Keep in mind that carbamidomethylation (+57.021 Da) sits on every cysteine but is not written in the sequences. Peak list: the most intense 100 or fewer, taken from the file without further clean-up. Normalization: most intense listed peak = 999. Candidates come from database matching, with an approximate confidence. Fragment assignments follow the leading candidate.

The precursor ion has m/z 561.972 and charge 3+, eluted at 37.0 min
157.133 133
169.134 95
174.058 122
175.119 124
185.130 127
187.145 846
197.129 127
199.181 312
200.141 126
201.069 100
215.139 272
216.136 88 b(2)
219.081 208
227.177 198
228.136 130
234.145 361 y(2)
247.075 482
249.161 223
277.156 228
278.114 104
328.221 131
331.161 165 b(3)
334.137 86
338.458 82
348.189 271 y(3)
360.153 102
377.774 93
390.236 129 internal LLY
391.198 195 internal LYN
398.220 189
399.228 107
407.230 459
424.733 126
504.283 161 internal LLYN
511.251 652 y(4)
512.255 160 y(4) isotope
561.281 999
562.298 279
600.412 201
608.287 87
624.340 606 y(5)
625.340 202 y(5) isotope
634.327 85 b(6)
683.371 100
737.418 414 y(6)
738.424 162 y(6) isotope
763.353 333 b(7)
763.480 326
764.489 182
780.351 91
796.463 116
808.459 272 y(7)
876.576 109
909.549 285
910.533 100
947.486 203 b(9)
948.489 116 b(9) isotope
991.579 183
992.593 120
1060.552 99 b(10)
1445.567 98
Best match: SKDVFGELALLYNSK, 0.99
Chemical formula: C77H122N18O24
Calculated monoisotopic mass: 1682.8879 Da
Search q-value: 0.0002
Precursor neutral mass: 1682.894 Da
Order taken from the database: S1-K2, V4-G6, S14-K15
Likely co-fragmented peptide: TILIYIPYK, 2+, precursor 562.34. Ions: b(2) 215.139, b(3) 328.221, y(3) 407.230, y(6) 796.463, y(7) 909.549

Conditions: Proteolysis was carried out with trypsin. The experiment used HCD for fragmentation.